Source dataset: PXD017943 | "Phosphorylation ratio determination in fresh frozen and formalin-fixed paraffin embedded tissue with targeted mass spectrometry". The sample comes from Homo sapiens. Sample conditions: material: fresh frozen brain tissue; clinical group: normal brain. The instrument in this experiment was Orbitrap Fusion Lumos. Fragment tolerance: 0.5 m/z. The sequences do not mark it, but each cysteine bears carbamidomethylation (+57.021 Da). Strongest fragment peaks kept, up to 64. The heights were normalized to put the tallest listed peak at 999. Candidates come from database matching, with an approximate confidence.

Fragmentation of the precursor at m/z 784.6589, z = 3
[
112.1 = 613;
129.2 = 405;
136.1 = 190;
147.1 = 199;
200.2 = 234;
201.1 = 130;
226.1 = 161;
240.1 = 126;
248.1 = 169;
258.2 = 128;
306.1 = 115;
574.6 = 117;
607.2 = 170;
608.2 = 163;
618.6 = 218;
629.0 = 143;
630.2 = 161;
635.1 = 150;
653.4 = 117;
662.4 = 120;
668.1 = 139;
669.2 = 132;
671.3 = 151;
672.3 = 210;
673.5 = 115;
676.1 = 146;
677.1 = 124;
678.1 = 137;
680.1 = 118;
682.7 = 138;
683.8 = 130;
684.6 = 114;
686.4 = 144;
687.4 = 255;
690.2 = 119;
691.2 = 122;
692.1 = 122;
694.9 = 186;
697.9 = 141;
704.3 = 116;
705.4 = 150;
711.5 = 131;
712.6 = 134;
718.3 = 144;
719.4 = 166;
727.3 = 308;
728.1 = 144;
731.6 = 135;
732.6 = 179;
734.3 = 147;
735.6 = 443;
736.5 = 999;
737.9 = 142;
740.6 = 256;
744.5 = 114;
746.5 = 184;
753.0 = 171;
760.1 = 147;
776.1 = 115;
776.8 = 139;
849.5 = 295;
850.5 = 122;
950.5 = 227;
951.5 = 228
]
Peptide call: S[Phospho]DGVKESSESTNTTIEDEDTK
Assignment confidence: 15%
Also possible: SDGVKESSEST[Phospho]NTTIEDEDTK (confidence 15%); SDGVKESSESTNT[Phospho]TIEDEDTK (confidence 15%); SDGVKESSES[Phospho]TNTTIEDEDTK (confidence 15%)
Localization is not certain.
Fragment matches, taking the likeliest candidate:
129.2,y1-H2O
147.1,y1
248.1,y2
607.2,y5
736.5,y6
760.1,b15-H3PO4++
849.5,y7
850.5,y7 iso1
950.5,y8